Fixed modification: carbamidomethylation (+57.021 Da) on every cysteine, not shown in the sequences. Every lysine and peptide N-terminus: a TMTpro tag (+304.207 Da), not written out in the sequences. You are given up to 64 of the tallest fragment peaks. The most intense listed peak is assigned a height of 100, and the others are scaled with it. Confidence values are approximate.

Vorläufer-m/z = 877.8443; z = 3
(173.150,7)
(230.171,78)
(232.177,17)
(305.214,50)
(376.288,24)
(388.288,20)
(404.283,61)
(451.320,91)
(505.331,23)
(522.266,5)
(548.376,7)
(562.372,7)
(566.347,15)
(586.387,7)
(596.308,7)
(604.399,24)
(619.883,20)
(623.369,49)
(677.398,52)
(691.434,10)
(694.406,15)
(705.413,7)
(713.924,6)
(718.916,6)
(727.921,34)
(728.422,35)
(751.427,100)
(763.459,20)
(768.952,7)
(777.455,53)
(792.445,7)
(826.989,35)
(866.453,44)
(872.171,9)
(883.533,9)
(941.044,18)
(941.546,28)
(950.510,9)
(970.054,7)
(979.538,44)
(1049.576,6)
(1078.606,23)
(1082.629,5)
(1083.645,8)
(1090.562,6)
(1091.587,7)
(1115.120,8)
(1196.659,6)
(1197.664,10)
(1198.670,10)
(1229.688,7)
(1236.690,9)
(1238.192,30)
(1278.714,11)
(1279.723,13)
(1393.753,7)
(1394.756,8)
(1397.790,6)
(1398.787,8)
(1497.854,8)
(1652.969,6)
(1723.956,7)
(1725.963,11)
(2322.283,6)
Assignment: VTVSKDDTVVLDGAGDK
Posterior probability: 90%
Molecular formula: C96[13C]21H198N22[15N]6O38; Theoretical neutral mass: 2630.4948 Da; Share of listed intensity explained: 72%; Cleavages seen: 16 of 16; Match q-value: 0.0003
Annotated peaks: y5 at 751.43 | y1 at 451.32 | b1 at 404.28 | b9^2+ at 777.46 | b7^2+ at 677.40 | tag ion at 305.21 | y3 at 623.37 | y6 at 866.45 | y7 at 979.54 | b10^2+ at 826.99 | b8^2+ isotope at 728.42 | b8^2+ at 727.92 | b12^2+ isotope at 941.55 | b3 at 604.40 | a1 at 376.29 | b2 at 505.33 | y8 at 1078.61 | b6^2+ at 619.88 | b12^2+ at 941.04 | y2 at 566.35 | y4 at 694.41 | y10 isotope at 1279.72 | y10 at 1278.71 | b4 at 691.43 | p-NH3^3+ at 872.17 | b11^2+ at 883.53 | y11 isotope at 1394.76 | y11 at 1393.75 | b3-H2O at 586.39 | b5^2+ at 562.37 | b8-H2O^2+ at 718.92 | b10 at 1652.97

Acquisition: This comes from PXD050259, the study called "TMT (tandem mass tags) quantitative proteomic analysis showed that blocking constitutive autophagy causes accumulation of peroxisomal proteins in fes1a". Sample species: Arabidopsis thaliana. Experimental condition: material: seedlings; medium: MS solid medium. Proteolytic enzyme: trypsin. Instrument and fragmentation method: Q Exactive HF, HCD.